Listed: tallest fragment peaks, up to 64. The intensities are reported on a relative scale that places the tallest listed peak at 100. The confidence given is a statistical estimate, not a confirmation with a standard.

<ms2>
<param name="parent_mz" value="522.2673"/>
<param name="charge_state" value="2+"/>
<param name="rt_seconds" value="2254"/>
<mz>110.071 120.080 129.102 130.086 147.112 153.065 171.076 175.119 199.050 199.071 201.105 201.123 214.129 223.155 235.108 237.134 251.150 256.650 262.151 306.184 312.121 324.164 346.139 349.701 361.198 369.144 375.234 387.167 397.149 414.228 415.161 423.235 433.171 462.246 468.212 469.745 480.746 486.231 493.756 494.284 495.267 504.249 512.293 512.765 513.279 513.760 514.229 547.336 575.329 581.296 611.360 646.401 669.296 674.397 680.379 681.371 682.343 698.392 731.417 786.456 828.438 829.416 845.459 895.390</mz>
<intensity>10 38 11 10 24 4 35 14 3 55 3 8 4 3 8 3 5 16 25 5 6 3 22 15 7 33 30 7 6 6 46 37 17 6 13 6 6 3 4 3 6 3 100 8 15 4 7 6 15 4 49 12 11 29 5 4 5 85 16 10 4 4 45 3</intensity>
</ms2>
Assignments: y1 = 175.12; y2 = 262.15; y3 = 375.23; y4 = 512.29; y4(2+) = 256.65; y5 = 611.36; y5(2+) = 306.18; y6 = 698.39; y6(2+) = 349.70; y7 = 845.46; y7(2+) = 423.24; y8(2+) = 480.75; b2 = 199.07; b3 = 346.14; b4 = 433.17; b6 = 669.30; y4-H2O = 494.28; y4-NH3 = 495.27; y6-H2O = 680.38; y6-NH3 = 681.37; y7-NH3 = 828.44; y7-H2O(2+) = 414.23; b4-H2O = 415.16; b5-H2O = 514.23; a2 = 171.08; IS internal = 201.12; HI-CO internal = 223.16; FS internal = 235.11; VH internal = 237.13; HI internal = 251.15; SVH internal = 324.16; imm H = 110.07; imm F = 120.08
Plausible peptides:
1) (+26.02)-GDFSVHISR 90%
Calculated mass: 1042.5196 Da
Precursor error: +0.4 ppm
Intensity explained: 72%
Bonds covered: 8 of 8
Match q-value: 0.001
Protein: Nucleoside diphosphate kinase, mitochondrial (NME4, O00746)
Location: 139-147
Organism: Homo sapiens

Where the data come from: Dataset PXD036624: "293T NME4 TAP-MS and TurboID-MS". The analysed material came from Homo sapiens. Digest: trypsin. Instrument: Q Exactive HF; fragmentation: HCD.